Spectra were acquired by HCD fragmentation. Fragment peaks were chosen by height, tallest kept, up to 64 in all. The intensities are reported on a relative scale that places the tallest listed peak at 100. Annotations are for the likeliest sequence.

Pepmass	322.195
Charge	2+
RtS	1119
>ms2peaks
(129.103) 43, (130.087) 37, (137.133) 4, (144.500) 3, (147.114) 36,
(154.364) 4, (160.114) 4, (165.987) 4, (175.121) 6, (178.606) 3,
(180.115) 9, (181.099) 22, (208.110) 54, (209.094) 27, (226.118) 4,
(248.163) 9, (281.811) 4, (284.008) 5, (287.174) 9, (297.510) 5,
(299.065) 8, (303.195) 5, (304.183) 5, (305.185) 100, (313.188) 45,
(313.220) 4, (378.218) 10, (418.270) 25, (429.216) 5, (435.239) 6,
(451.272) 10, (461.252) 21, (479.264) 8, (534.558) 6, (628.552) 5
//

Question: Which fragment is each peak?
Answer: y(1) (147.11), y(2) (248.16), y(3) (305.19), y(4) (418.27), b(2) (226.12), y(1)-H2O (129.10), y(1)-NH3 (130.09), y(3)-H2O (287.17), b(2)-H2O (208.11), b(2)-NH3 (209.09), b(4)-H2O (378.22), b(5)-H2O (479.26), p-H2O^2+ (313.19)

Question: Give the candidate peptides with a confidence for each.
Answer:
1. QPIGTK (highly likely, 90%)

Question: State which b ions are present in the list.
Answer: b2.